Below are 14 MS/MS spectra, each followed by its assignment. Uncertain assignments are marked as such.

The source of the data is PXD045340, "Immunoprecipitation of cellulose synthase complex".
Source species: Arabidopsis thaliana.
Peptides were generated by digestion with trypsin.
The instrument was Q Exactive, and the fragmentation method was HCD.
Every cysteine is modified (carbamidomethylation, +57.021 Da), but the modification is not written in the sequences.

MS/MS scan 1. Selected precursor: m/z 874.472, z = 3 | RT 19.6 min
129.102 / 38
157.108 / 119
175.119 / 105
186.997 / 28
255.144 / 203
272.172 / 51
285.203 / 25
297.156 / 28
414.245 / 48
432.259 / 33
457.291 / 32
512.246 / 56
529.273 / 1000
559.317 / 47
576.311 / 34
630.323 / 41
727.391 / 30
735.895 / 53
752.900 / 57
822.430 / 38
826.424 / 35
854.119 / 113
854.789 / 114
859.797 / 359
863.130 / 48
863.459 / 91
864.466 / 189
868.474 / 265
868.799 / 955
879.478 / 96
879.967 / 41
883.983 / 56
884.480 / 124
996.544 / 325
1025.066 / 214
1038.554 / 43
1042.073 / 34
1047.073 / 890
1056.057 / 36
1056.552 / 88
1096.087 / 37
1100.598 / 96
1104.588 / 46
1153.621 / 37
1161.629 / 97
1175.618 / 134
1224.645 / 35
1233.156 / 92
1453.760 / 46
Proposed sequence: RKEDTPKPAQPGQAPRPAGGAPAAPR
Certainty: 99%
Other possibilities: none close
Cleavages seen: 13 of 25
Precursor neutral mass: 2620.394 Da
Order not shown by the fragments: P6-K7, P8-Q10, P11-A14, P15-R16, P17-A21
Assigned peaks:
175.12  y1
272.17  y2
864.47  y10
559.32  y12++
735.90  y16++
883.98  y19++
996.54  y21++
1047.07  y22++
1233.16  y25++
285.20  b2
414.25  b3
529.27  b4
630.32  b5
576.31  b10++
752.90  b14++
879.48  b16++
1056.06  b21++
1104.59  b22++
1175.62  b24++
157.11  y1-H2O
255.14  y2-NH3
1100.60  y12-NH3
1453.76  y16-NH3
727.39  y16-NH3++
1038.55  y22-NH3++
1224.65  y25-NH3++
512.25  b4-NH3
1096.09  b22-NH3++
868.47  precursor-H2O+++
868.80  precursor-NH3+++
297.16  int. PAQ
1056.55  b21++ isotope

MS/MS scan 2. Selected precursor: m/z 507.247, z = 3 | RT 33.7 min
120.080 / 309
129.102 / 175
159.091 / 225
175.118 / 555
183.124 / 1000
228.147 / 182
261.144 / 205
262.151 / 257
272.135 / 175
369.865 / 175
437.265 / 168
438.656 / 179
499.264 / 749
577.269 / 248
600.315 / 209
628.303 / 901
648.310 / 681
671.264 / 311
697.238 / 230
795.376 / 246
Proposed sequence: RGGIDEPFAWESR
Certainty: 99%
Other possibilities: none close
Cleavages seen: 7 of 12
Precursor neutral mass: 1518.719 Da
Order not shown by the fragments: R1-D5, W10-E11
Assigned peaks:
175.12  y1
262.15  y2
577.27  y4
648.31  y5
795.38  y6
499.26  b5
628.30  b6
120.08  imm. F
159.09  imm. W

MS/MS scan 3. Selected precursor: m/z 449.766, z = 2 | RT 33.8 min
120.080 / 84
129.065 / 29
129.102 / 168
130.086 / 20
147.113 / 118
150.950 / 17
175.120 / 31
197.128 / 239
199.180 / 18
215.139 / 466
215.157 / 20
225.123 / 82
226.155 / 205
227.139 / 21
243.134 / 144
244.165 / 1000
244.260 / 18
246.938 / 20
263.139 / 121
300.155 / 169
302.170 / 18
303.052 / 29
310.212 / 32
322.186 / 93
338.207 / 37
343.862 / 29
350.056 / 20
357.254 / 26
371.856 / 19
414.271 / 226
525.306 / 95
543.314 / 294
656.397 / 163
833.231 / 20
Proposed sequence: ELIEGLPK
Certainty: 99%
Other possibilities: none close
Cleavages seen: 5 of 7
Precursor neutral mass: 897.517 Da
Order not shown by the fragments: E1-L2, G5-L6
Assigned peaks:
147.11  y1
244.17  y2
414.27  y4
543.31  y5
656.40  y6
243.13  b2
129.10  y1-H2O
130.09  y1-NH3
226.16  y2-H2O
227.14  y2-NH3
525.31  y5-H2O
225.12  b2-H2O
338.21  b3-H2O
215.14  a2
300.16  int. IEG

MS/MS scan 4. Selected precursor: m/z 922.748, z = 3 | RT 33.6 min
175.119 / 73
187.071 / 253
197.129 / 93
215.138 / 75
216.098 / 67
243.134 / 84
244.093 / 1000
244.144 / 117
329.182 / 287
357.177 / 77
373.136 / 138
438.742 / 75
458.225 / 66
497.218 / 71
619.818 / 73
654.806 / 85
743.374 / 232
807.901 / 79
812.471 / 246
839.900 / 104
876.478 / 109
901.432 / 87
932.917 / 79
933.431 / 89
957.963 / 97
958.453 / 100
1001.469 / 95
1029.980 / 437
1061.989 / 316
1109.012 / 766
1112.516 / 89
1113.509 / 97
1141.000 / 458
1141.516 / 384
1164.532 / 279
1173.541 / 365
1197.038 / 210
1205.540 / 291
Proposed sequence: GGEIEGTGSNGEELQMADDTRLPM(+15.99)SR
Certainty: 80%
Other possibilities: GGEIEGTGSNGEELQM(+15.99)ADDTRLPMSR (prob. 10%)
Localization is not certain.
Precursor neutral mass: 2765.222 Da
Assigned peaks (first sequence):
175.12  y1
876.48  y7
438.74  y7++
654.81  y11++
839.90  y14++
932.92  y16++
1061.99  y19++
1112.52  y20++
1141.00  y21++
1205.54  y22++
244.09  b3
357.18  b4
244.14  y2-H2O
812.47  y7-CH4SO
807.90  y14-CH4SO++
1029.98  y19-CH4SO++
1109.01  y21-CH4SO++
1173.54  y22-CH4SO++
1197.04  y22-NH3++
216.10  a3
329.18  a4
187.07  int. GE
215.14  int. EI-CO
243.13  int. EI

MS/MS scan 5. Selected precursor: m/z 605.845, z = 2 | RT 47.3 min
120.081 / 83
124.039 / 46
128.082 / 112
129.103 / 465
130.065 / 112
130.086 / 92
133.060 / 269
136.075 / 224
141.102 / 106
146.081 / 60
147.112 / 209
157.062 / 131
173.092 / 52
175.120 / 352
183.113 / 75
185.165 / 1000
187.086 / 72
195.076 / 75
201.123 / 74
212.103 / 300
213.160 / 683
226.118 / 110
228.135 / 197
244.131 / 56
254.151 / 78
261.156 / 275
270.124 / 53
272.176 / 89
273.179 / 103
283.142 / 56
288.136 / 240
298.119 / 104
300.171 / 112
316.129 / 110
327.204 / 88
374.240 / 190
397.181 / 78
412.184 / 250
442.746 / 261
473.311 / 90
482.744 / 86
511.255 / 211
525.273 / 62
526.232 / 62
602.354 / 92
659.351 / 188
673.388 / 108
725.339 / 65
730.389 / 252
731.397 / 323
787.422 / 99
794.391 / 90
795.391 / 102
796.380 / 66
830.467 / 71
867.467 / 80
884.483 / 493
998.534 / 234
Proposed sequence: VLNPNAEVLNK
Certainty: 99%
Other possibilities: none close
Cleavages seen: 9 of 10
Precursor neutral mass: 1209.675 Da
Order not shown by the fragments: V1-L2
Assigned peaks:
147.11  y1
261.16  y2
374.24  y3
473.31  y4
602.35  y5
673.39  y6
787.42  y7
884.48  y8
442.75  y8++
998.53  y9
213.16  b2
327.20  b3
129.10  y1-H2O
130.09  y1-NH3
244.13  y2-NH3
867.47  y8-NH3
185.17  a2
212.10  int. NP
228.14  int. LN
283.14  int. PNA
397.18  int. NPNA
412.18  int. PNAE
511.26  int. PNAEV

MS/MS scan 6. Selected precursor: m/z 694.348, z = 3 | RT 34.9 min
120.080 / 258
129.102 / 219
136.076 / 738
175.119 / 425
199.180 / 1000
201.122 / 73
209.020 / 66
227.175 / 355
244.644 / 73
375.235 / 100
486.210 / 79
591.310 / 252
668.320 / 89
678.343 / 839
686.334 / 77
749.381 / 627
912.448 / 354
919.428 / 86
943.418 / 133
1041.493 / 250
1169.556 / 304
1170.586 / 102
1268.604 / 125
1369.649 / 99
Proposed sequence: LLFSNHTVQEYASSETVR
Certainty: 99%
Other possibilities: none close
Cleavages seen: 11 of 17
Precursor neutral mass: 2080.022 Da
Order not shown by the fragments: F3-H6, S14-E15, T16-V17
Assigned peaks:
175.12  y1
375.24  y3
591.31  y5
678.34  y6
749.38  y7
912.45  y8
1041.49  y9
1169.56  y10
1268.60  y11
1369.65  y12
227.18  b2
919.43  y16-NH3++
199.18  a2
201.12  int. TV
486.21  int. FSNH
120.08  imm. F
136.08  imm. Y

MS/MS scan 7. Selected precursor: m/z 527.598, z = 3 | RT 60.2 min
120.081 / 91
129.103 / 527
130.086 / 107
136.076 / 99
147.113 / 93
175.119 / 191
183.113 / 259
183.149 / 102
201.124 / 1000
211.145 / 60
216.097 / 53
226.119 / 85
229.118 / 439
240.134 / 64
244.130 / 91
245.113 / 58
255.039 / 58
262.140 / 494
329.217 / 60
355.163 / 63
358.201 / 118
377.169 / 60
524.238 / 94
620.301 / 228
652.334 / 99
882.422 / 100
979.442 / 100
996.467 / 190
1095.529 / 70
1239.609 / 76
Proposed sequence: IDISGVNTEKFDDK
Certainty: 99%
Other possibilities: none close
Cleavages seen: 10 of 13
Precursor neutral mass: 1579.772 Da
Order not shown by the fragments: I1-D2, S4-G5, T8-E9
Assigned peaks:
147.11  y1
262.14  y2
377.17  y3
524.24  y4
652.33  y5
882.42  y7
996.47  y8
1095.53  y9
1239.61  y11
620.30  y11++
229.12  b2
129.10  y1-H2O
130.09  y1-NH3
244.13  y2-H2O
245.11  y2-NH3
979.44  y8-NH3
201.12  a2
216.10  int. NT
120.08  imm. F

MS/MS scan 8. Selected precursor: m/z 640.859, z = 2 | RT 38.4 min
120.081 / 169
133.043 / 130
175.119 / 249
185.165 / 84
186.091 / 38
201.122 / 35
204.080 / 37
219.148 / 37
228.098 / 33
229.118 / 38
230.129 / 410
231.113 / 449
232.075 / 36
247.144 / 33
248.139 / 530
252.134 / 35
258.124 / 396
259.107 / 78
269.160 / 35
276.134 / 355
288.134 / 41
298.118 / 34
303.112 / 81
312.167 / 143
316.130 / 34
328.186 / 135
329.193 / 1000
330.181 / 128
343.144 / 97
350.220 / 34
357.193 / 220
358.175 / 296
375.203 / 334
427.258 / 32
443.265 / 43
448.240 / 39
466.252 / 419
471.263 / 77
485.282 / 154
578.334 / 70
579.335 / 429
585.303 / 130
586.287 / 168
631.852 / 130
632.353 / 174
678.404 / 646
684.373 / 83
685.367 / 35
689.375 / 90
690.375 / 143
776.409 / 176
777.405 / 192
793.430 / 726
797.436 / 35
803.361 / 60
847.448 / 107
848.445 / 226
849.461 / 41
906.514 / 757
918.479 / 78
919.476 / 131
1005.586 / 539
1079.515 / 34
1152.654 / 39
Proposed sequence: QFVIDVLHPGR
Certainty: 99%
Other possibilities: none close
Cleavages seen: 9 of 10
Precursor neutral mass: 1279.703 Da
Order not shown by the fragments: P9-G10
Assigned peaks:
175.12  y1
329.19  y3
466.25  y4
579.34  y5
678.40  y6
793.43  y7
906.51  y8
1005.59  y9
1152.65  y10
276.13  b2
375.20  b3
312.17  y3-NH3
448.24  y4-H2O
776.41  y7-NH3
258.12  b2-H2O
259.11  b2-NH3
357.19  b3-H2O
358.18  b3-NH3
471.26  b4-NH3
585.30  b5-H2O
586.29  b5-NH3
684.37  b6-H2O
248.14  a2
631.85  precursor-H2O++
201.12  int. ID-CO
219.15  int. FV-CO
229.12  int. ID
247.14  int. FV
328.19  int. VID
350.22  int. VLH
120.08  imm. F
632.35  precursor-H2O++ isotope

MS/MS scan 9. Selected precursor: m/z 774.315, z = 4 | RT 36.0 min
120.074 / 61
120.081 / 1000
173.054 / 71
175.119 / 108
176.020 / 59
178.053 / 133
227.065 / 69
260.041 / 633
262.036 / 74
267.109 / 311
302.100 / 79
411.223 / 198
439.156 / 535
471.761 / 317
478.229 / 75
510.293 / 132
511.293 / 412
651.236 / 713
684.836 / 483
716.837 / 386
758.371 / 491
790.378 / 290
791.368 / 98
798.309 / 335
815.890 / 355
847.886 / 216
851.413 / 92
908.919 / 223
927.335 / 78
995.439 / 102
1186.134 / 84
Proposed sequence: HEGDPDFEDGDDADFPM(+15.99)MDEGRQPLSR
Certainty: 50%
Other possibilities: HEGDPDFEDGDDADFPMM(+15.99)DEGRQPLSR (prob. 40%)
Localization is not certain.
Precursor neutral mass: 3093.231 Da
Assigned peaks (first sequence):
175.12  y1
471.76  y8++
716.84  y12++
478.23  y12+++
790.38  y13++
847.89  y14++
267.11  b2
439.16  b4
651.24  b6
798.31  b7
927.34  b8
684.84  y12-CH4SO++
758.37  y13-CH4SO++
815.89  y14-CH4SO++
173.05  int. GD
302.10  int. EGD
120.08  imm. F

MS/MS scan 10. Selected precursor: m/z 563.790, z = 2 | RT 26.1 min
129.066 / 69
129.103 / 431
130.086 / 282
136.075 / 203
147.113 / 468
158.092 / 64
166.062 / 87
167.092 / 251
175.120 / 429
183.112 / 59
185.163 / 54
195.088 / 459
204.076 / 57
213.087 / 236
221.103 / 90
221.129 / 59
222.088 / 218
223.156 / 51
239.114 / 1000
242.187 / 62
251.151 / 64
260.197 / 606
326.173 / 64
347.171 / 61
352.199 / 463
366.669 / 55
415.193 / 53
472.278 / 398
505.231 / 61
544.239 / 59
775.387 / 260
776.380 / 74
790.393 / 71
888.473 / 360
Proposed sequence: THLSSEPDIK
Certainty: 99%
Other possibilities: none close
Cleavages seen: 5 of 9
Precursor neutral mass: 1125.565 Da
Order not shown by the fragments: T1-H2, S4-E6, P7-D8
Assigned peaks:
147.11  y1
260.20  y2
472.28  y4
775.39  y7
888.47  y8
239.11  b2
352.20  b3
129.10  y1-H2O
130.09  y1-NH3
242.19  y2-H2O
221.10  b2-H2O
213.09  int. PD
223.16  int. HL-CO
251.15  int. HL
326.17  int. PDI

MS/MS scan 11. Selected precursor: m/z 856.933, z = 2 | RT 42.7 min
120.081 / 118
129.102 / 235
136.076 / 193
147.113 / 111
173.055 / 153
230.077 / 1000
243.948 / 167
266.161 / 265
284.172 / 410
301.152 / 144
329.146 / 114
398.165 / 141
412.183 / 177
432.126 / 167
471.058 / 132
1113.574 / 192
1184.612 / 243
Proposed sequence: DGGVSLASTNWDLLHK
Certainty: 90%
Other possibilities: none close
Cleavages seen: 7 of 15
Precursor neutral mass: 1711.851 Da
Order not shown by the fragments: D1-G2, S5-L6, S8-L14
Assigned peaks:
147.11  y1
284.17  y2
1113.57  y9
1184.61  y10
173.06  b2
230.08  b3
329.15  b4
129.10  y1-H2O
266.16  y2-H2O
398.17  b5-H2O
301.15  a4

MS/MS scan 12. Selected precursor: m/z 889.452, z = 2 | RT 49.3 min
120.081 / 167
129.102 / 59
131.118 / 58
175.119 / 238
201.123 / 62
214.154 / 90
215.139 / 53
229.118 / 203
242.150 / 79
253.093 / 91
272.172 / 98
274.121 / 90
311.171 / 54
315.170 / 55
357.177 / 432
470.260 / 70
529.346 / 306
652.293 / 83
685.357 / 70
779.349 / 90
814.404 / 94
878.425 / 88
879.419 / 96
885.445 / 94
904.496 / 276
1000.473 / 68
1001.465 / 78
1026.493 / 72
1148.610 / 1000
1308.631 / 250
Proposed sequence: VEQLCPFPYDLIQR
Certainty: 99%
Other possibilities: none close
Cleavages seen: 7 of 13
Precursor neutral mass: 1776.889 Da
Order not shown by the fragments: V1-E2, P6-F7, P8-D10, L11-Q13
Assigned peaks:
175.12  y1
529.35  y4
904.50  y7
1148.61  y9
1308.63  y10
229.12  b2
357.18  b3
470.26  b4
201.12  a2
214.15  int. QL-CO
242.15  int. QL
274.12  int. LC
120.08  imm. F

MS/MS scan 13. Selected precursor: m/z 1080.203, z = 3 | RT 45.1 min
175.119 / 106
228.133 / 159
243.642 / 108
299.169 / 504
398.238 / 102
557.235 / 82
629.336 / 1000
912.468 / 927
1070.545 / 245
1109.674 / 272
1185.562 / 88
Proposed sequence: INALVATAQKVPEDGWTMQDGTPWPGNSVR
Certainty: 90%
Other possibilities: none close
Cleavages seen: 8 of 29
Precursor neutral mass: 3237.587 Da
Order not shown by the fragments: I1-N2, L4-V11, P12-Q19, G21-T22, P23-W24, P25-V29
Assigned peaks:
175.12  y1
629.34  y6
912.47  y8
1070.55  y10
1185.56  y11
228.13  b2
299.17  b3
1109.67  b11
398.24  int. NALV

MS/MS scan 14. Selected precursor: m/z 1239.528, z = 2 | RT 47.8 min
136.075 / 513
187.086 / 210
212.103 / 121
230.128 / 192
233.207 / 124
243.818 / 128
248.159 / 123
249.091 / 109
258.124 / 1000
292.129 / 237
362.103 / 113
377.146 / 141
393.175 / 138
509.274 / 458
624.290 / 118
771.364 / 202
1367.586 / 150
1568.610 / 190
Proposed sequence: AWYQTM(+15.99)ISDSDYTEFDNFTK
Certainty: 90%
Other possibilities: none close
Cleavages seen: 6 of 19
Precursor neutral mass: 2477.041 Da
Order not shown by the fragments: A1-W2, Y3-I7, S8-E14, N17-F18, T19-K20
Assigned peaks:
248.16  y2
509.27  y4
624.29  y5
771.36  y6
1568.61  y13
258.12  b2
230.13  a2
249.09  int. TM(+15.99)
292.13  int. YQ
377.15  int. QTM(+15.99)
393.18  int. YQT
136.08  imm. Y